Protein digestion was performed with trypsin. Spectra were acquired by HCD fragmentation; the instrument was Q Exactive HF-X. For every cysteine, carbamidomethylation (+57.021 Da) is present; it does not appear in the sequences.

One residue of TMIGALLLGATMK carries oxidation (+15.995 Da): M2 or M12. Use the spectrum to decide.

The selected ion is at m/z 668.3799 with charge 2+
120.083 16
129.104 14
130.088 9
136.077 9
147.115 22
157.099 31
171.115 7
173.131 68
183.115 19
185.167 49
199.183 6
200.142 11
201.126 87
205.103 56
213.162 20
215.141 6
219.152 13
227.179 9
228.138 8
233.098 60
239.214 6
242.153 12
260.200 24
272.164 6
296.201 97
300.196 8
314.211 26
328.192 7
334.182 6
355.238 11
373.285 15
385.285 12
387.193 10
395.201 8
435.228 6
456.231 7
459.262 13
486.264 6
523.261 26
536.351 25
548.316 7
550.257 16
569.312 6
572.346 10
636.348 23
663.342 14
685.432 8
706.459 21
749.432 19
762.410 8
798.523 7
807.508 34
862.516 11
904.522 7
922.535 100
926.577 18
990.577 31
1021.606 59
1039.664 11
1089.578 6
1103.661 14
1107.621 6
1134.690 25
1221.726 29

The modification is on M12: TMIGALLLGATM[Oxidation]K. There is a fit between b2+ at 233.098, y5+ at 523.261 and y10+ at 990.577 and M12, and none between b2+ at 233.098, y5+ at 523.261 and y10+ at 990.577 and M2.

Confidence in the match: high
Ion assignments:
* 147.115 = y1+
* 395.201 = y3+
* 523.261 = y5+
* 636.348 = y6+
* 749.432 = y7+
* 862.516 = y8+
* 990.577 = y10+
* 1103.661 = y11+
* 233.098 = b2+
* 129.104 = y1-H2O+
* 130.088 = y1-NH3+
* 459.262 = y5-CH4SO+
* 572.346 = y6-CH4SO+
* 685.432 = y7-CH4SO+
* 798.523 = y8-CH4SO+
* 926.577 = y10-CH4SO+
* 1039.664 = y11-CH4SO+
* 456.231 = b5-H2O+
* 205.103 = a2+
* 242.153 = int IGA
* 355.238 = int IGAL
Another precursor seems to contribute: ISLVDTGIYILK (2+), giving b2+ 201.126, y2+ 260.200, b3+ 314.211, y3+ 373.285, y4+ 536.351, y6+ 706.459, y7+ 807.508, y8+ 922.535, y9+ 1021.606, y10+ 1134.690, y11+ 1221.726